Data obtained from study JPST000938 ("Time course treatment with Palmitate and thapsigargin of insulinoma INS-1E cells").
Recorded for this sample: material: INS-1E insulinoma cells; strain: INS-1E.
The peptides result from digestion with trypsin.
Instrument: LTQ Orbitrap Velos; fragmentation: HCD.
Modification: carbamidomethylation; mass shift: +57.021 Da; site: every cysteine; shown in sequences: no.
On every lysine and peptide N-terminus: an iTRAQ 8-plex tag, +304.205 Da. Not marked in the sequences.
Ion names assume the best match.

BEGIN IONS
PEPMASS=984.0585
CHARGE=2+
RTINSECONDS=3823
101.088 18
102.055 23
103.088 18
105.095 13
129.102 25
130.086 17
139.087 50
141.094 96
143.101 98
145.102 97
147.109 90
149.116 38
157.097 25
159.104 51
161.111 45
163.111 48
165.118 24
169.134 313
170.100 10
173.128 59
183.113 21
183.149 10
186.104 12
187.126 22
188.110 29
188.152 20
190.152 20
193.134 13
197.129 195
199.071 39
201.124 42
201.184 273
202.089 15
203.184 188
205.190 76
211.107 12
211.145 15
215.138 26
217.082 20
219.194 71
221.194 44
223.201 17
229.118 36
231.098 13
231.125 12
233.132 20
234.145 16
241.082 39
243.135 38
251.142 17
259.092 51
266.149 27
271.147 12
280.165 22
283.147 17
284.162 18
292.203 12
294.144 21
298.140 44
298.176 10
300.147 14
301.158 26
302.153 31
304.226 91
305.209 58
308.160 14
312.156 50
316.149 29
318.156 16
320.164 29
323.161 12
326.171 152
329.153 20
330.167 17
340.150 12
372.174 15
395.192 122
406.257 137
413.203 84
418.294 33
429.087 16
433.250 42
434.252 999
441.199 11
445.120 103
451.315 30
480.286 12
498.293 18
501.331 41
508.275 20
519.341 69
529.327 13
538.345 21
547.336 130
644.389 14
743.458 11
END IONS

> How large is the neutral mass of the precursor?
Multiplying (m/z − 1.00728) by 2 gives a neutral mass of 1966.102 Da.

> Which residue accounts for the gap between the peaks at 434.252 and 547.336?
A gap of 113.084 fits leucine or isoleucine (L/I), residue mass 113.084.

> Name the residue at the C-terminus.
The residue is lysine (K).

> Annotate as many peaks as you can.
y1 +K (451.315); y2 +S (538.345); b1 +E (434.252); b2 +I (547.336); b3 +P (644.389); b4 +V (743.458); b2-H2O (529.327); a1 (406.257); a2 (519.341); int VES-H2O (298.140); int PVE-H2O (308.160); int ESI-H2O (312.156); int VES (316.149); int PVE (326.171); int ESI (330.167); int IEE (372.174); int PVES (413.203); immonium E (102.055); whole tag (305.209)

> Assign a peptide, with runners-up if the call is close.
EIPVESIEEVSK - 0.99

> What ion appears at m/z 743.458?
m/z 743.458 corresponds to b4, i.e. the first 4 residues (EIPV), charge 1+.

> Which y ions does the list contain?
y1 and y2.

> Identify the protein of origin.
Protein O-GlcNAcase (Oga, Q8VIJ5, Rattus norvegicus), residues 258 to 269; number of other genes with the same peptide: 1.

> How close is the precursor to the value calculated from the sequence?
The theoretical m/z is 984.0615, which gives an error of -3.0 ppm.